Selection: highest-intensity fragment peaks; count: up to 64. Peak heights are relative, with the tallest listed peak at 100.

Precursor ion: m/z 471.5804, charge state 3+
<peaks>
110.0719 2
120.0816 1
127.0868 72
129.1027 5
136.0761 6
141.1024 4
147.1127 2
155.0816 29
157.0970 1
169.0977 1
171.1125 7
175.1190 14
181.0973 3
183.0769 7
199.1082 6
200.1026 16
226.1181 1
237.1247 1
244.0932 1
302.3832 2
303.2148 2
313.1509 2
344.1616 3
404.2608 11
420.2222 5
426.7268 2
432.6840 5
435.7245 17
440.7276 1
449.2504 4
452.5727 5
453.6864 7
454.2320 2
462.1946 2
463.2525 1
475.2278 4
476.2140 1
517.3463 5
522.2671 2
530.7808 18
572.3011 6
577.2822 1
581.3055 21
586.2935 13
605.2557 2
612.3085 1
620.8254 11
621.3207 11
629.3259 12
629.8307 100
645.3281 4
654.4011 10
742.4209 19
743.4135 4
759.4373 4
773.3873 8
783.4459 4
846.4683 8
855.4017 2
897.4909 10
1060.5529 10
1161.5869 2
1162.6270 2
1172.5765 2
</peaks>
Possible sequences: {"GPPTYNEHITKR": "confident, 99%"}
Formula: C62H97N19O19 | Calculated monoisotopic mass: 1411.7208 Da | Matched intensity: 69% | Bonds covered: 11 of 11 | From protein: Citron Rho-interacting kinase (CIT, O14578) | Location: 1925-1936 | Organism: Homo sapiens | Measured neutral mass: 1411.719 Da | Stretches of unproven order: none
Annotation:
imm H: 110.0719
a2: 127.0868
imm Y: 136.0761
b2: 155.0816
int PT-28: 171.1125
y1: 175.1190
int PT-18: 181.0973
int PT: 199.1082
int NE: 244.0932
y2: 303.2148
y3: 404.2608
y10^3: 420.2222
y7^2: 449.2504
y11^3: 452.5727
int PTYN: 476.2140
y4: 517.3463
y8-17^2: 522.2671
y8^2: 530.7808
y9-18^2: 572.3011
y9^2: 581.3055
int PTYNE: 605.2557
y10-18^2: 620.8254
y10-17^2: 621.3207
y10^2: 629.8307
y5: 654.4011
y6: 783.4459
y7: 897.4909
y8: 1060.5529

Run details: Sample organism: Homo sapiens. Recorded for this sample: material: cultured breast cancer cells; fraction: 01. The peptides result from digestion with trypsin. How were the ions fragmented? By HCD.